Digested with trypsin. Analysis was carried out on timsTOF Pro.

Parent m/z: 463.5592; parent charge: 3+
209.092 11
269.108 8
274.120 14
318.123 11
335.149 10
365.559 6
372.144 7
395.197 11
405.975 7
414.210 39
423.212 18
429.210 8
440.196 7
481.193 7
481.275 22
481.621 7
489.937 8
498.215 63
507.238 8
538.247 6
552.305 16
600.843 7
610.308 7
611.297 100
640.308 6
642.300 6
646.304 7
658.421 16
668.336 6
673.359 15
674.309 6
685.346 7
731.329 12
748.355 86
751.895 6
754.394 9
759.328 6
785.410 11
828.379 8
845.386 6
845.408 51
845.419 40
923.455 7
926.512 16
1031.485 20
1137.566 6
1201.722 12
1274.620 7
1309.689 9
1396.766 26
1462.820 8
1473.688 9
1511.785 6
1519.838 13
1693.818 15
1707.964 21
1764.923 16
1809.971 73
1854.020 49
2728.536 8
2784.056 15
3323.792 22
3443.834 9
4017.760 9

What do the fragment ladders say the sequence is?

The precursor ion (m/z 463.5592, charge 3+) has a neutral mass of 1387.656 Da.

y ladder, starting at 19.018 for water plus a proton, read from the C-terminus:
y2 335.149: +316.131 = a gap, perhaps C(+57.02) + R
y3 498.215: +163.066 = Y
y4 611.297: +113.082 = L/I
y5 748.355: +137.058 = H
y6 845.408: +97.053 = P
y7 1031.485: +186.077 = W
y9 1274.620: +243.135 = a gap, perhaps D + K, or R + S
The whole peptide (MH+) lies 114.04 above the last y ion, matching N

Together the steps give N(243.135 Da)WPHLY(316.131 Da), with each open stretch written as its mass. L is written for L/I.

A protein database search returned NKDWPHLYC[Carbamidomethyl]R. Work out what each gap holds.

243.135 Da is KD, whose residues add up to 243.122.
316.131 Da is C[Carbamidomethyl]R, whose residues add up to 316.132.
Peptide mass: 1387.646 Da (calculated).

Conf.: 98%
Peak labels:
335.149 → y(2) +C[Carbamidomethyl]R
498.215 → y(3) +Y
611.297 → y(4) +L
748.355 → y(5) +H
845.408 → y(6) +P
423.212 → y(6)++
1031.485 → y(7) +W
1274.620 → y(9) +KD
318.123 → y(2)-NH3
731.329 → y(5)-NH3
828.379 → y(6)-NH3